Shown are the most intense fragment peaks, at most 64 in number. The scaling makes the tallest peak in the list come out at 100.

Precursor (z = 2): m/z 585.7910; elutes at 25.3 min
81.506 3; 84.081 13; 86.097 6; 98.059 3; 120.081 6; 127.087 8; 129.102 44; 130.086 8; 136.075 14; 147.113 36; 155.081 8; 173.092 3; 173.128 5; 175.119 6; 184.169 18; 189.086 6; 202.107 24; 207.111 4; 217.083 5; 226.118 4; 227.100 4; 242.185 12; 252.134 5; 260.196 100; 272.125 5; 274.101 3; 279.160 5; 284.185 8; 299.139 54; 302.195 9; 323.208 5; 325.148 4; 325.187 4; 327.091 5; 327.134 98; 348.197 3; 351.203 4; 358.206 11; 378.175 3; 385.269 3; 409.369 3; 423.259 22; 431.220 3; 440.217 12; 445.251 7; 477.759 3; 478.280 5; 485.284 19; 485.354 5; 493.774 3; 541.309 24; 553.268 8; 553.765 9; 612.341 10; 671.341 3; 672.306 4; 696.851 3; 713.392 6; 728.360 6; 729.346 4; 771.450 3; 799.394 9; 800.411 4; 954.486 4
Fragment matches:
* 175.12 = y1 +R
* 541.31 = y5
* 612.34 = y6 +A
* 713.39 = y7 +T
* 800.41 = y8 +S
* 954.49 = y10 +GP
* 477.76 = y10^2
* 217.08 = b2 +SE
* 274.10 = b3 +G
* 348.20 = y7-H2O^2
* 189.09 = a2
Best hit: SEGPSTAPTAPR 0.80 or something else 0.20

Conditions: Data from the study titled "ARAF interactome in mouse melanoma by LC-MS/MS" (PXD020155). Species sampled: Mus musculus. The sample: strain: NRAS-mutated mouse melanoma cells; material: cultured melanoma cells; medium: HAM F-12 with 10% fetal bovine serum; extract: anti-ARAF immunoprecipitation, on-bead tryptic digest. For digestion, trypsin was used. Instrument used: Q Exactive HF-X. Fragmentation used: HCD.